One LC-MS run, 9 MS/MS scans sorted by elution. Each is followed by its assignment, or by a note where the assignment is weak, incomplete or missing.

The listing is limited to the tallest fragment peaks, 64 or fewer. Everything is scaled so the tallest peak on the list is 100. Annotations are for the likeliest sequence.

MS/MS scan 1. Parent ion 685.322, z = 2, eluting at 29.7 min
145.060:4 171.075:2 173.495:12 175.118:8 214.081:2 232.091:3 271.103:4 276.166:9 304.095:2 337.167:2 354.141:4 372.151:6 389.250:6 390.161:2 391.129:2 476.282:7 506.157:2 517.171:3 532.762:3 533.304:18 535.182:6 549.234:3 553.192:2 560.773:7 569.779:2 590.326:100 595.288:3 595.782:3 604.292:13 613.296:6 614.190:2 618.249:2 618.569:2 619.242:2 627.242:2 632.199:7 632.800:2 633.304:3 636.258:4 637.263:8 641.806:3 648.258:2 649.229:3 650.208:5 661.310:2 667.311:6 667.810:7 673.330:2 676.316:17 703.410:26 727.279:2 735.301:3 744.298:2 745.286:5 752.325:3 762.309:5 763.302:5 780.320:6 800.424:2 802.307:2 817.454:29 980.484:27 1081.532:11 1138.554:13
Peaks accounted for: 175.118 is y1 +R | 276.166 is y2 +T | 389.250 is y3 +L | 476.282 is y4 +S | 533.304 is y5 +G | 590.326 is y6 +G | 703.410 is y7 +L | 817.454 is y8 +N | 980.484 is y9 +M[Dioxidation] | 1081.532 is y10 +T | 1138.554 is y11 +G | 569.779 is y11²⁺ | 613.296 is y12²⁺ +S | 641.806 is y13²⁺ +G | 145.060 is b2 +SG | 232.091 is b3 +S | 390.161 is b5 +GT | 553.192 is b6 +M[Dioxidation] | 780.320 is b8 +NL | 800.424 is y8-NH3 | 532.762 is y10-NH3²⁺ | 560.773 is y11-H2O²⁺ | 604.292 is y12-H2O²⁺ | 632.800 is y13-H2O²⁺ | 214.081 is b3-H2O | 271.103 is b4-H2O | 372.151 is b5-H2O | 535.182 is b6-H2O | 649.229 is b7-H2O | 650.208 is b7-NH3 | 762.309 is b8-H2O | 752.325 is a8 | 676.316 is precursor-H2O²⁺ | 633.304 is y13-H2O²⁺+i
Peptide call: SGSGTM[Dioxidation]NLGGSLTR (confidence 0.90)
Calculated monoisotopic mass: 1368.6303 Da | Observed mass: 1368.629 Da

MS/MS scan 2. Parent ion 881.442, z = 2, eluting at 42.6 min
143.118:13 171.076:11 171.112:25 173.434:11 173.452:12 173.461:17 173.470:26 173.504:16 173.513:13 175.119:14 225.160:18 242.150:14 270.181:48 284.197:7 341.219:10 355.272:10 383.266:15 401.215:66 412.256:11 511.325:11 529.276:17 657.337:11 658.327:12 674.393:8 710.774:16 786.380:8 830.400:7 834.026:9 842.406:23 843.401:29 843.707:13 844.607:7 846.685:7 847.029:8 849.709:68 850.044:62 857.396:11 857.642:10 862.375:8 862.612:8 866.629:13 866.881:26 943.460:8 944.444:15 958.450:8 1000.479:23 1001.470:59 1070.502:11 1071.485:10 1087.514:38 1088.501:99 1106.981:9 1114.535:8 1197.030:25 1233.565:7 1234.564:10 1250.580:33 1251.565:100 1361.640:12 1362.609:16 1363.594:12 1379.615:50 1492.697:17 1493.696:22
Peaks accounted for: 175.119 is y1 +R | 401.215 is y3 +PE | 529.276 is y4 +Q | 657.337 is y5 +Q | 786.380 is y6 +Q[Deamidated] | 843.401 is y7 +G | 944.444 is y8 +T | 1001.470 is y9 +G | 1088.501 is y10 +S | 1251.565 is y11 +Y | 1379.615 is y12 +Q | 1492.697 is y13 +L | 171.112 is b2 +VA | 270.181 is b3 +V | 383.266 is b4 +L | 511.325 is b5 +Q | 674.393 is b6 +Y | 1070.502 is y10-H2O | 1071.485 is y10-NH3 | 1233.565 is y11-H2O | 1362.609 is y12-NH3 | 143.118 is a2 | 355.272 is a4 | 242.150 is int. LQ | 284.197 is int. AVL | 341.219 is int. VLQ | 412.256 is int. AVLQ | 1234.564 is y11-H2O+i | 1493.696 is y13+i
Peptide call: VAVLQYSGTGQ[Deamidated]QQPER (confidence 0.55); alternatively VAVLQYSGTGQQ[Deamidated]QPER (confidence 0.40)
Observed mass: 1760.869 Da

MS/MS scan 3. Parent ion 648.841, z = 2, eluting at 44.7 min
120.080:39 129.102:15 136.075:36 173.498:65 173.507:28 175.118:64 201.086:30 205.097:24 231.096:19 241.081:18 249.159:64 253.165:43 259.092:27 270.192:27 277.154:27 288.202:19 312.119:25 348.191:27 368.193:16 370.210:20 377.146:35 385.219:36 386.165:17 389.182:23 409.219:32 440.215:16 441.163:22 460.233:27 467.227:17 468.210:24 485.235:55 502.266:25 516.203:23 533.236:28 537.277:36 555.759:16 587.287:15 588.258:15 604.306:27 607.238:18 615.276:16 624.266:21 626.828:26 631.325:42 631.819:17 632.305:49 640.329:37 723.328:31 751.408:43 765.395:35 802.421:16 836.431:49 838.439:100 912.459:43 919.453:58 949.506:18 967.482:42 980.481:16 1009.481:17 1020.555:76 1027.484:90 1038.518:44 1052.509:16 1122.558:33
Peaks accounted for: 175.118 is y1 +R | 765.395 is y7 | 912.459 is y8 +F | 1027.484 is y9 +D | 270.192 is b2 +LR | 385.219 is b3 +D | 980.481 is b8 | 1122.558 is b10 +AA | 1009.481 is y9-H2O | 253.165 is b2-NH3 | 368.193 is b3-NH3 | 640.329 is precursor-NH3²⁺ | 377.146 is int. AM[Dioxidation]AA | 120.080 is immonium F
Peptide call: LRDFTLAM[Dioxidation]AAR (confidence 0.85)
Calculated monoisotopic mass: 1295.6656 Da | Organism: Sus scrofa | Observed mass: 1295.667 Da

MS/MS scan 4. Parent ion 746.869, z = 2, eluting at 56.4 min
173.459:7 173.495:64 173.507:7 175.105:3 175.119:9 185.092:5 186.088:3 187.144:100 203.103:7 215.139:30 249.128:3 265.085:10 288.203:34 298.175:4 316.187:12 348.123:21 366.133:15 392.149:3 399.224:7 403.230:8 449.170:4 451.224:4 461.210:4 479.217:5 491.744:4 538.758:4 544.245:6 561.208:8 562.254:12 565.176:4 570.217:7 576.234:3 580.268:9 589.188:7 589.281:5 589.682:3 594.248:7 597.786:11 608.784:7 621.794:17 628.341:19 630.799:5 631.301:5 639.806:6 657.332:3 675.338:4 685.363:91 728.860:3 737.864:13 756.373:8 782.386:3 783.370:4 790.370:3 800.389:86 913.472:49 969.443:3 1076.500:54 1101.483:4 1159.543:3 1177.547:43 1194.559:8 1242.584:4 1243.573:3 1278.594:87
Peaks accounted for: 175.119 is y1 +R | 288.203 is y2 +L | 403.230 is y3 +D | 628.341 is y5 +PQ | 685.363 is y6 +G | 800.389 is y7 +D | 913.472 is y8 +I | 1076.500 is y9 +M[Dioxidation] | 538.758 is y9²⁺ | 1177.547 is y10 +T | 589.281 is y10²⁺ | 1278.594 is y11 +T | 639.806 is y11²⁺ | 215.139 is b2 +TI | 316.187 is b3 +T | 580.268 is b5 +TM[Dioxidation] | 782.386 is y7-H2O | 783.370 is y7-NH3 | 1159.543 is y10-H2O | 630.799 is y11-H2O²⁺ | 298.175 is b3-H2O | 399.224 is b4-H2O | 562.254 is b5-H2O | 675.338 is b6-H2O | 790.370 is b7-H2O | 187.144 is a2 | 737.864 is precursor-H2O²⁺ | 185.092 is int. TT-H2O | 203.103 is int. TT | 265.085 is int. TM[Dioxidation] | 348.123 is int. TTM[Dioxidation]-H2O | 366.133 is int. TTM[Dioxidation] | 392.149 is int. M[Dioxidation]ID | 449.170 is int. M[Dioxidation]IDG | 479.217 is int. ITTM[Dioxidation] | 631.301 is y11-H2O²⁺+i
Peptide call: TITTM[Dioxidation]IDGPQDLR (confidence 0.90)
Calculated monoisotopic mass: 1491.7239 Da | Observed mass: 1491.723 Da

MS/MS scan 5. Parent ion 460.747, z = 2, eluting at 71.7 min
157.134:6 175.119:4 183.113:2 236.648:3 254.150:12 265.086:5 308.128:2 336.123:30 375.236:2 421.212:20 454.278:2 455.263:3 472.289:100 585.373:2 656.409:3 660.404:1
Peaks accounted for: 175.119 is y1 +R | 375.236 is y3 +SL | 472.289 is y4 +P | 236.648 is y4²⁺ | 585.373 is y5 +I | 656.409 is y6 +A | 265.086 is b2 +LC[Trioxidation] | 336.123 is b3 +A | 454.278 is y4-H2O | 455.263 is y4-NH3 | 308.128 is a3
Peptide call: LC[Trioxidation]AIPSLR (confidence 0.90)
Calculated monoisotopic mass: 919.4797 Da | Observed mass: 919.479 Da

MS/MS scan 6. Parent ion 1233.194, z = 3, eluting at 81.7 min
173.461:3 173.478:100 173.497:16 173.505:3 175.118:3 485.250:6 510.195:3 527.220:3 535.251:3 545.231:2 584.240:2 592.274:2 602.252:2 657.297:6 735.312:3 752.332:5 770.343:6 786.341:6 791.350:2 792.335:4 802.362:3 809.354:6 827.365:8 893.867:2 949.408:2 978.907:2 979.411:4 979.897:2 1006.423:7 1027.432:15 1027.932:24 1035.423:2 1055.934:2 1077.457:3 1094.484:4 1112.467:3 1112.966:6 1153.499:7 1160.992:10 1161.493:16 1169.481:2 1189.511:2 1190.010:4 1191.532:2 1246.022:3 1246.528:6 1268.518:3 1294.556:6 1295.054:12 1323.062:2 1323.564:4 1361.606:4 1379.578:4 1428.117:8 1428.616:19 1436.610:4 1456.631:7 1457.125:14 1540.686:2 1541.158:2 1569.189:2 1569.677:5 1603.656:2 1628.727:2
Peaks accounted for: 175.118 is y1 +R | 485.250 is y3 +FY | 657.297 is y5 +GD | 786.341 is y6 +E | 949.408 is y7 +Y | 1006.423 is y8 +G | 1153.499 is y9 +F | 1268.518 is y10 +D | 893.867 is y16²⁺ | 978.907 is y18²⁺ +P[Oxidation]G | 1027.432 is y19²⁺ +P | 1055.934 is y20²⁺ +G | 1112.467 is y21²⁺ +P[Oxidation] | 1160.992 is y22²⁺ +P | 1189.511 is y23²⁺ +G | 1246.022 is y24²⁺ +P[Oxidation] | 1294.556 is y25²⁺ +P | 1323.062 is y26²⁺ +G | 1379.578 is y27²⁺ +P[Oxidation] | 545.231 is b6 | 602.252 is b7 +G | 770.343 is b9 +PA | 827.365 is b10 +G | 527.220 is b6-H2O | 584.240 is b7-H2O | 752.332 is b9-H2O | 809.354 is b10-H2O | 1456.631 is b17-H2O | 1569.677 is b18-H2O | 535.251 is int. P[Oxidation]GPP[Oxidation]GP | 979.411 is y18²⁺+i | 1027.932 is y19²⁺+i | 1112.966 is y21²⁺+i | 1161.493 is y22²⁺+i | 1190.010 is y23²⁺+i | 1246.528 is y24²⁺+i | 1295.054 is y25²⁺+i | 1323.564 is y26²⁺+i
Peptide call: GSQGSQGPAGP[Oxidation]P[Oxidation]GPP[Oxidation]GPP[Oxidation]GPP[Oxidation]GPSGGGYDFGYEGDFYR (confidence 0.30); alternatively GSQGSQGPAGPP[Oxidation]GP[Oxidation]P[Oxidation]GPP[Oxidation]GPP[Oxidation]GPSGGGYDFGYEGDFYR (confidence 0.30); alternatively GSQGSQGPAGPP[Oxidation]GPP[Oxidation]GP[Oxidation]P[Oxidation]GPP[Oxidation]GPSGGGYDFGYEGDFYR (confidence 0.10)
Observed mass: 3696.560 Da

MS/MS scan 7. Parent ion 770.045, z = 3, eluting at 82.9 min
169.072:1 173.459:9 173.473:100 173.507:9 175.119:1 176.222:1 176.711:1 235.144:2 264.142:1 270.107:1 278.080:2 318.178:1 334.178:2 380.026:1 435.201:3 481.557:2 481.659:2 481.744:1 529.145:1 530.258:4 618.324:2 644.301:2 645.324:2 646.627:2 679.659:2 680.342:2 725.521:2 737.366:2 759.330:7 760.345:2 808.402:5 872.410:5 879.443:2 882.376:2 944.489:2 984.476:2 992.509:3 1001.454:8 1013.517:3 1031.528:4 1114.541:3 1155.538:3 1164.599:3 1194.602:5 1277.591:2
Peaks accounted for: 318.178 is y3 +GNK | 530.258 is y5 +PD | 644.301 is y6 +N | 759.330 is y7 +D | 872.410 is y8 +L | 1001.454 is y9 +E | 1114.541 is y10 +L | 1277.591 is y11 +Y | 944.489 is b10 | 1031.528 is b11 +S | 1194.602 is b12 +Y | 1013.517 is b11-H2O | 270.107 is int. PDG | 334.178 is int. FVS
Peptide call: GGRP[Oxidation]GFVSGLSYLELDNPDGNK (confidence 0.35)
Observed mass: 2307.113 Da

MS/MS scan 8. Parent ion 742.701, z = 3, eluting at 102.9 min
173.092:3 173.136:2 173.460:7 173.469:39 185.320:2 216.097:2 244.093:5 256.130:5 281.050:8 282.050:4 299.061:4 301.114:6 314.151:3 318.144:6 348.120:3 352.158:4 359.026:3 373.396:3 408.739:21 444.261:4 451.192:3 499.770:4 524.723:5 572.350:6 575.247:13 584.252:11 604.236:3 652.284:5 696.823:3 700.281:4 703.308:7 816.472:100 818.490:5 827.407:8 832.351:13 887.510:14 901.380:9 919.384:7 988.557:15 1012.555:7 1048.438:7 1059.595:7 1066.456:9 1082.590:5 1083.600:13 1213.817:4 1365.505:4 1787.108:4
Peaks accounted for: 572.350 is y5 | 816.472 is y7 +PF | 408.739 is y7²⁺ | 887.510 is y8 +A | 444.261 is y8²⁺ | 988.557 is y9 +T | 1059.595 is y10 +A | 604.236 is b6 | 703.308 is b7 +V | 832.351 is b8 +E | 919.384 is b9 +S | 1066.456 is b10 +F | 901.380 is b9-H2O | 1048.438 is b10-H2O | 173.092 is int. TA
Peptide call: NP[Oxidation]SAM[Oxidation]AVESFTATAPFVQIGR (confidence 0.70)
Observed mass: 2225.081 Da

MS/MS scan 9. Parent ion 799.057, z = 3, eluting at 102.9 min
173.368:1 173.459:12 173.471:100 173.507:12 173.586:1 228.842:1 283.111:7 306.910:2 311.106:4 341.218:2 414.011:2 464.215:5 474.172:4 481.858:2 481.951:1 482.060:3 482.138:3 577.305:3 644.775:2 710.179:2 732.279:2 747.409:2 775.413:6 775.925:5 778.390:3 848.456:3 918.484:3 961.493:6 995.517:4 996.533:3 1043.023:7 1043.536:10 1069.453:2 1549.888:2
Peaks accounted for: 464.215 is y4 | 577.305 is y5 +I | 747.409 is y7 +GL | 848.456 is y8 +T | 995.517 is y9 +F | 775.413 is y14²⁺ | 961.493 is y18²⁺ | 1043.023 is y19²⁺ +Y | 311.106 is b2 +M[Oxidation]Y | 474.172 is b3 +Y | 283.111 is a2 | 341.218 is int. GLIG
Peptide call: M[Oxidation]YYSAVDPTKDIFTGLIGPM[Dioxidation]K (confidence 0.40)
Observed mass: 2394.149 Da

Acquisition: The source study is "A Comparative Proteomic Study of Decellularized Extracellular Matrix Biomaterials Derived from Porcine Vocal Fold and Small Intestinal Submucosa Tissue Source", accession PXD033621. Species of origin: Sus scrofa. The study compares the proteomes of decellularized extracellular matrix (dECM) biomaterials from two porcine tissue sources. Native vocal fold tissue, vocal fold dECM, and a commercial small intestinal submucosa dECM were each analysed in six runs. Recorded for this sample: material: small intestinal submucosa; treatment: decellularized (commercial). The peptides result from digestion with trypsin. Acquired on Orbitrap Fusion.